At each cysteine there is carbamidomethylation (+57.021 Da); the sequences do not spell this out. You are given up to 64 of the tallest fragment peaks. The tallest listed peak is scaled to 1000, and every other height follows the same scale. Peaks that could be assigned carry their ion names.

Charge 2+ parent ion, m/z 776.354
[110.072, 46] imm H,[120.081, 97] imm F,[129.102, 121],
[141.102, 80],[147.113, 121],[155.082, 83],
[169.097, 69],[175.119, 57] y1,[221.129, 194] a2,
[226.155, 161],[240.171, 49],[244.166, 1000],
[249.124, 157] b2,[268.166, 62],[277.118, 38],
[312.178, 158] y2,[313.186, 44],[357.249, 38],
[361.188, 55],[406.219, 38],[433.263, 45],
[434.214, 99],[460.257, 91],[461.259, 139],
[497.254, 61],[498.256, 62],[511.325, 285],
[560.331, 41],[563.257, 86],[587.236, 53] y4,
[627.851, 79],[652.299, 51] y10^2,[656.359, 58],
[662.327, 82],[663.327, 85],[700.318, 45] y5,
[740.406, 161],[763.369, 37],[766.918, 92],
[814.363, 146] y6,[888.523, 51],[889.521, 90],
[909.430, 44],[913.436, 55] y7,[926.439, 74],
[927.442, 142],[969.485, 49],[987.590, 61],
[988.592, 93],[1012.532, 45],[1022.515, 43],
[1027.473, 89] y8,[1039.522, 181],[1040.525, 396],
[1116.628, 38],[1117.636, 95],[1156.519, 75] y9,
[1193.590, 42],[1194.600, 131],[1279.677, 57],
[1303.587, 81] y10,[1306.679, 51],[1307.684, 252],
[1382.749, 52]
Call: TFFENVNLCDHR (99%)
Monoisotopic mass: 1550.6936 Da; Intensity explained: 19%; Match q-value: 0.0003; Precursor neutral mass: 1550.693 Da; Order not shown by the fragments: T1-F2, C9-D10

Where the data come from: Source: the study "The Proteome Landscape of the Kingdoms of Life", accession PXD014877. Protease used: trypsin. For these measurements the instrument was Q Exactive and fragmentation was done by HCD.